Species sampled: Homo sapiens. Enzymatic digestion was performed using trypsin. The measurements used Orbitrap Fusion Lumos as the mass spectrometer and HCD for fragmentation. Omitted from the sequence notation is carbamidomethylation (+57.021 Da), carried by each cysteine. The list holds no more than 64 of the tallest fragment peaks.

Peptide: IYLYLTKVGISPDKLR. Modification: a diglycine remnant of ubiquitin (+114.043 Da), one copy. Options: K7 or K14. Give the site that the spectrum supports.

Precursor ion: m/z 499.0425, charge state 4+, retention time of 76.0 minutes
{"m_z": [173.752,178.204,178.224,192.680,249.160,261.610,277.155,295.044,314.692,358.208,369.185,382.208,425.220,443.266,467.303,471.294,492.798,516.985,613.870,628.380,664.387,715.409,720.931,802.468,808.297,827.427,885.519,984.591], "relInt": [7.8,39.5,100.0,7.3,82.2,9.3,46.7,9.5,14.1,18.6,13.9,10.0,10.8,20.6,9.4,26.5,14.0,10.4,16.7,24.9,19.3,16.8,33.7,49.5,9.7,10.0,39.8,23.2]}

Judged by y5+ at 628.380, y8+ at 885.519 and y9+ at 984.591, the fit is to K7 and not to K14. Answer: K7 (IYLYLTK[GG]VGISPDKLR).

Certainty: 0.99
Assigned peaks: 249.160 -> a2+, 277.155 -> b2+, 314.692 -> y5++, 358.208 -> y6++, 443.266 -> y8++, 492.798 -> y9++, 613.870 -> y10++, 628.380 -> y5+, 664.387 -> y11++, 715.409 -> y6+, 720.931 -> y12++, 802.468 -> y13++, 885.519 -> y8+, 984.591 -> y9+